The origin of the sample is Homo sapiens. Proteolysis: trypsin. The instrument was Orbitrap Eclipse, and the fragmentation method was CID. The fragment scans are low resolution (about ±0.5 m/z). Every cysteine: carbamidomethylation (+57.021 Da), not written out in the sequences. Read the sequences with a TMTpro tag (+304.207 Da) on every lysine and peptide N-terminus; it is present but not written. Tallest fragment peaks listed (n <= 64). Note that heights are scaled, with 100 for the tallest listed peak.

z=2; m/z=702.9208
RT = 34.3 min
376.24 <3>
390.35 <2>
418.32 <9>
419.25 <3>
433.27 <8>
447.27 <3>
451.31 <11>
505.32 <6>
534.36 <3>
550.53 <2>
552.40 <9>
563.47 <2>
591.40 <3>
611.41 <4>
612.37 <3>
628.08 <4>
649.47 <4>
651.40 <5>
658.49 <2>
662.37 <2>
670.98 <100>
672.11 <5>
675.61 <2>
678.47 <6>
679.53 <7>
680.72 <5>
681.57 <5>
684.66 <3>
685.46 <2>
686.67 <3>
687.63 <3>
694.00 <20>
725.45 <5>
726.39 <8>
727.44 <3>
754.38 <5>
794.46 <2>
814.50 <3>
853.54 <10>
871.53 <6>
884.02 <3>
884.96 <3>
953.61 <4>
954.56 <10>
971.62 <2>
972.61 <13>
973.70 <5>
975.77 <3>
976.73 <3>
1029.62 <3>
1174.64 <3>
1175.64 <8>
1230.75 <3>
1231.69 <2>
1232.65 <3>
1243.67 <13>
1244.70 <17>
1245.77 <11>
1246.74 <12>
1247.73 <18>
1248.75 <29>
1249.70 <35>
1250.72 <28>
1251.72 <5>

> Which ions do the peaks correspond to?
  433.27 b1
  451.31 y1
  552.40 y2
  563.47 a3
  591.40 b3
  651.40 y3
  694.00 prec-H2O++
  726.39 a4
  754.38 b4
  814.50 y4
  853.54 b5
  871.53 y5
  954.56 b6
  972.61 y6
  973.70 y6 iso1

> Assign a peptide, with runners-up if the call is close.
{"QTGYVTK": "very strong"}

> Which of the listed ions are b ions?
b1, b3, b4, b5 and b6.

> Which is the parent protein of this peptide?
Cone cGMP-specific 3',5'-cyclic phosphodiesterase subunit alpha' (PDE6C, P51160), residues 171 to 177.

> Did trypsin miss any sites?
There are none.